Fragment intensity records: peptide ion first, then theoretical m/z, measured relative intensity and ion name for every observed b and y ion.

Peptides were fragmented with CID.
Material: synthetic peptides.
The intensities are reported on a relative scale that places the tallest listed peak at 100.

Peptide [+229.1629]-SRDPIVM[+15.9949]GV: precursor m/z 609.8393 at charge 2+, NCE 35
    1044.571:2 <b7+>
    897.536:20 <b6+>
    798.467:11 <b5+>
    746.375:1 <y7+>
    631.348:58 <y6+>
    588.330:100 <b3+>
    551.300:16 <b8++>
    534.296:2 <y5+>
    522.789:48 <b7++>
    473.303:4 <b2+>
    449.271:30 <b6++>
    421.212:8 <y4+>
    399.737:8 <b5++>
    343.195:2 <b4++>
    322.143:9 <y3+>
    175.108:1 <y2+>

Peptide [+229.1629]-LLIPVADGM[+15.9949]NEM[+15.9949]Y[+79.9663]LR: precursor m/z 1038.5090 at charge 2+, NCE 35
    1901.899:3 <b14+>
    1733.764:6 <y14+>
    1620.680:8 <y13+>
    1545.785:1 <b12+>
    1507.596:59 <y12+>
    1410.543:8 <y11+>
    1398.750:5 <b11+>
    1311.474:9 <y10+>
    1269.707:4 <b10+>
    1240.437:9 <y9+>
    1155.665:5 <b9+>
    1125.410:55 <y8+>
    1068.389:3 <y7+>
    1008.629:44 <b8+>
    951.608:87 <b7+>
    921.354:6 <y6+>
    867.386:3 <y14++>
    836.581:11 <b6+>
    810.844:3 <y13++>
    807.311:3 <y5+>
    765.544:14 <b5+>
    754.302:5 <y12++>
    678.268:4 <y4+>
    666.475:4 <b4+>
    656.241:1 <y10++>
    620.722:2 <y9++>
    569.422:100 <b3+>
    531.233:2 <y3+>
    456.338:51 <b2+>
    343.254:19 <b1+>

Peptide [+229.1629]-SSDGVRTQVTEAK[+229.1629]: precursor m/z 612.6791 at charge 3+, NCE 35
    1161.679:1 <y8+>
    1005.578:3 <y7+>
    904.530:1 <y6+>
    831.452:9 <b6+>
    776.472:4 <y5+>
    760.418:5 <y12++>
    730.881:3 <b12++>
    716.901:1 <y11++>
    695.362:12 <b11++>
    677.403:12 <y4+>
    675.351:5 <b5+>
    659.388:100 <y10++>
    630.877:2 <y9++>
    581.343:2 <y8++>
    580.317:5 <b9++>
    576.355:8 <y3+>
    530.783:3 <b8++>
    519.261:44 <b3+>
    466.754:1 <b7++>
    447.313:14 <y2+>
    416.230:5 <b6++>
    376.276:5 <y1+>
    317.202:2 <b1+>

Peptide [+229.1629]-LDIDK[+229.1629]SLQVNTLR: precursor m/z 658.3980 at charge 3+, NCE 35
    1130.682:3 <b6+>
    930.537:4 <y8+>
    900.038:18 <b12++>
    843.505:20 <y7+>
    815.970:17 <y12++>
    792.972:19 <b10++>
    758.456:48 <y11++>
    735.950:16 <b9++>
    730.421:5 <y6+>
    701.914:5 <y10++>
    686.392:69 <b4+>
    644.401:100 <y9++>
    622.387:15 <b7++>
    602.362:3 <y5+>
    571.365:2 <b3+>
    565.845:10 <b6++>
    522.329:6 <b5++>
    503.294:2 <y4+>
    458.281:26 <b2+>
    343.254:4 <b1+>
    288.203:2 <y2+>

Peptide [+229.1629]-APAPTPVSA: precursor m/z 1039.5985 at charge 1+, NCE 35
    950.551:25 <b8+>
    863.519:41 <b7+>
    739.398:100 <y8+>
    667.398:51 <b5+>
    642.346:4 <y7+>
    571.309:30 <y6+>
    566.350:2 <b4+>
    469.297:28 <b3+>
    398.260:3 <b2+>
    373.208:13 <y4+>
    301.207:4 <b1+>

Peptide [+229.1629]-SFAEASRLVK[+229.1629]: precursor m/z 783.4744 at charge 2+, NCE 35
    1249.747:25 <y9+>
    1190.673:65 <b9+>
    1102.678:35 <y8+>
    1091.605:20 <b8+>
    1031.641:25 <y7+>
    978.521:30 <b7+>
    902.598:85 <y6+>
    831.561:20 <y5+>
    822.419:5 <b6+>
    744.529:25 <y4+>
    735.387:40 <b5+>
    664.350:100 <b4+>
    625.377:25 <y9++>
    595.840:35 <b9++>
    588.428:50 <y3+>
    551.843:10 <y8++>
    546.306:20 <b8++>
    535.308:30 <b3+>
    516.324:5 <y7++>
    489.764:25 <b7++>
    475.344:30 <y2+>
    464.271:25 <b2+>
    451.803:45 <y6++>
    416.284:5 <y5++>
    376.276:90 <y1+>
    317.202:15 <b1+>

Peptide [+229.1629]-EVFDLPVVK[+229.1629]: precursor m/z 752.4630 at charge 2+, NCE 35
    1145.713:10 <y8+>
    1128.650:9 <b8+>
    1046.645:18 <y7+>
    1029.582:9 <b7+>
    930.513:3 <b6+>
    899.576:12 <y6+>
    833.461:41 <b5+>
    784.549:63 <y5+>
    720.377:100 <b4+>
    671.465:62 <y4+>
    605.350:8 <b3+>
    574.413:2 <y3+>
    475.344:13 <y2+>
    458.281:10 <b2+>
    376.276:17 <y1+>
    359.213:15 <b1+>

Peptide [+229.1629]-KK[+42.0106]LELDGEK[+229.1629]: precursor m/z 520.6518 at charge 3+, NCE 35
    919.493:1 <y6+>
    883.581:2 <b5+>
    790.451:6 <y5+>
    770.497:10 <b4+>
    677.367:30 <y4+>
    641.455:10 <b3+>
    601.845:3 <y8++>
    592.840:62 <b8++>
    562.340:30 <y3+>
    528.371:16 <b2+>
    505.318:26 <y2+>
    499.808:100 <b6++>
    460.250:11 <y6++>
    442.294:64 <b5++>
    395.729:12 <y5++>
    385.752:35 <b4++>
    376.276:45 <y1+>
    358.265:2 <b1+>
    339.187:1 <y4++>
    321.231:10 <b3++>
    281.674:1 <y3++>
    264.689:3 <b2++>
    188.642:2 <y1++>

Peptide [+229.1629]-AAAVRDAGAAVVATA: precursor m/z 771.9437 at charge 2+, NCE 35
    1352.785:3 <b13+>
    1281.748:5 <b12+>
    1242.680:2 <y14+>
    1182.679:8 <b11+>
    1171.643:1 <y13+>
    1100.606:1 <y12+>
    1083.611:5 <b10+>
    1012.574:3 <b9+>
    1001.537:1 <y11+>
    941.537:1 <b8+>
    884.515:2 <b7+>
    813.478:8 <b6+>
    730.409:3 <y9+>
    727.420:74 <b14++>
    698.451:3 <b5+>
    676.896:100 <b13++>
    659.372:1 <y8+>
    641.377:52 <b12++>
    621.844:1 <y14++>
    591.843:52 <b11++>
    586.325:1 <y13++>
    542.350:14 <b4+>
    506.790:3 <b9++>
    443.282:2 <b3+>
    372.244:2 <b2+>
    301.207:2 <b1+>